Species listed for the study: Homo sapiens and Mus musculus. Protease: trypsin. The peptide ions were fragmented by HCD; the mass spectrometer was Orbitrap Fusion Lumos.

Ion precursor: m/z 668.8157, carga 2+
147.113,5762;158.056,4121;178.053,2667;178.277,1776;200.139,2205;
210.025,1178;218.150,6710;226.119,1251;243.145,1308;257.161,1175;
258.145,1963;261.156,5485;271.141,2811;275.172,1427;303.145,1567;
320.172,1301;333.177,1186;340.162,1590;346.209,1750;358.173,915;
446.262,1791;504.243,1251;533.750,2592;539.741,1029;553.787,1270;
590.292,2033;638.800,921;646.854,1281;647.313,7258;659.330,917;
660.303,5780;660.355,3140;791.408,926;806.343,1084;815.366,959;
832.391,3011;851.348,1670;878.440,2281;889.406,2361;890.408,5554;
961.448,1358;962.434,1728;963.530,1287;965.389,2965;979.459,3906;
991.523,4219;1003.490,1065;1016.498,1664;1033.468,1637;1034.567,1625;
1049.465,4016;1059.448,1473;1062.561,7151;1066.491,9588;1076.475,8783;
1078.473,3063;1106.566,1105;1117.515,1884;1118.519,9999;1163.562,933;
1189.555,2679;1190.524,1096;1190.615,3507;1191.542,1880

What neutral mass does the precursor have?
Mass (neutral) 1335.617 Da, computed as (m/z − 1.00728) × 2.

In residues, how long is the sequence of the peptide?
Number of residues: 11.

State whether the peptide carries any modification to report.
Yes. Reportable: carbamylation on the N-terminus.

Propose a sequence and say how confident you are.
(carb)-NISFGRDQDNK (90%)

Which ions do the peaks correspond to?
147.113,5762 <y1>;158.056,4121 <b1>;178.053,2667 <?>;178.277,1776 <?>;200.139,2205 <?>;
210.025,1178 <?>;218.150,6710 <?>;226.119,1251 <?>;243.145,1308 <a2>;257.161,1175 <?>;
258.145,1963 <?>;261.156,5485 <y2>;271.141,2811 <b2>;275.172,1427 <?>;303.145,1567 <?>;
320.172,1301 <?>;333.177,1186 <?>;340.162,1590 <b3-H2O>;346.209,1750 <?>;358.173,915 <b3>;
446.262,1791 <?>;504.243,1251 <y4>;533.750,2592 <y9++>;539.741,1029 <?>;553.787,1270 <?>;
590.292,2033 <y10++>;638.800,921 <?>;646.854,1281 <?>;647.313,7258 <?>;659.330,917 <?>;
660.303,5780 <precursor-NH3++>;660.355,3140 <?>;791.408,926 <?>;806.343,1084 <?>;815.366,959 <?>;
832.391,3011 <y7>;851.348,1670 <?>;878.440,2281 <?>;889.406,2361 <?>;890.408,5554 <?>;
961.448,1358 <b8>;962.434,1728 <y8-NH3>;963.530,1287 <?>;965.389,2965 <?>;979.459,3906 <y8>;
991.523,4219 <?>;1003.490,1065 <?>;1016.498,1664 <?>;1033.468,1637 <?>;1034.567,1625 <?>;
1049.465,4016 <y9-NH3>;1059.448,1473 <b9-NH3>;1062.561,7151 <?>;1066.491,9588 <y9>;1076.475,8783 <b9>;
1078.473,3063 <?>;1106.566,1105 <?>;1117.515,1884 <?>;1118.519,9999 <?>;1163.562,933 <?>;
1189.555,2679 <?>;1190.524,1096 <b10>;1190.615,3507 <?>;1191.542,1880 <?>